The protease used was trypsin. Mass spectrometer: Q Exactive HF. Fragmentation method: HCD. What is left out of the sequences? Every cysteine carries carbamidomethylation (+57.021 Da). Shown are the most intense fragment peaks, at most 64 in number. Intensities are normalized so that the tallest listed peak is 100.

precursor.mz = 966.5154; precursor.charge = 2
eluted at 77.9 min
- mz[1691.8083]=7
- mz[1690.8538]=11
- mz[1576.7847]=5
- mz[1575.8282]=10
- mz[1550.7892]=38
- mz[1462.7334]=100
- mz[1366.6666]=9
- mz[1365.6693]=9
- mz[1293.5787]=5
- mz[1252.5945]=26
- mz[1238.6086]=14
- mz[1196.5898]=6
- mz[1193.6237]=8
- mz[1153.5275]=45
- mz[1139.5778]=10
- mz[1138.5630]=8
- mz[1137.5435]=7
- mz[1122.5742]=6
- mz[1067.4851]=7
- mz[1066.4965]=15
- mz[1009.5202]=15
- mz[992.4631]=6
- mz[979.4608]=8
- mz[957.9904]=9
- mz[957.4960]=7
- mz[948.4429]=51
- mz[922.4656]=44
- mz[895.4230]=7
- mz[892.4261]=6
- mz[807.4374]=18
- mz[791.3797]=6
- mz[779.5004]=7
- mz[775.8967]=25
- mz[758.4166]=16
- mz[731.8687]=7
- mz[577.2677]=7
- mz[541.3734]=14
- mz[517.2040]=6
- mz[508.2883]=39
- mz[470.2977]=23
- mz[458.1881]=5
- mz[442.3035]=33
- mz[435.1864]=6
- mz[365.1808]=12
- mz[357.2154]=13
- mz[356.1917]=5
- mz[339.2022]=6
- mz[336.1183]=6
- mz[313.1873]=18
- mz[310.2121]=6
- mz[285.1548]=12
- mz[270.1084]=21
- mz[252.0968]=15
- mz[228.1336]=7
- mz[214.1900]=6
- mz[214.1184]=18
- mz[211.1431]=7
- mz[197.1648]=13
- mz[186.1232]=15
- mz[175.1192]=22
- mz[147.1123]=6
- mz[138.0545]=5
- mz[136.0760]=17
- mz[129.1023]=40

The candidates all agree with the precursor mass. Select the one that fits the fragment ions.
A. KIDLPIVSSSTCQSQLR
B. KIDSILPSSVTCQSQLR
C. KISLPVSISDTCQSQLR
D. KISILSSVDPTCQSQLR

A.

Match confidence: high
Assignments:
* 175.12 = y1 +R
* 791.38 = y6
* 892.43 = y7 +T
* 979.46 = y8 +S
* 1066.50 = y9 +S
* 1153.53 = y10 +S
* 577.27 = y10^2
* 1252.59 = y11 +V
* 1365.67 = y12 +I
* 1462.73 = y13 +P
* 731.87 = y13^2
* 1575.83 = y14 +L
* 1690.85 = y15 +D
* 357.22 = b3 +KID
* 470.30 = b4 +L
* 779.50 = b7 +PIV
* 339.20 = b3-H2O
* 214.19 = a2
* 442.30 = a4
* 957.50 = parent-H2O^2
* 957.99 = parent-NH3^2
* 310.21 = int. PIV
* 1366.67 = y12 isotope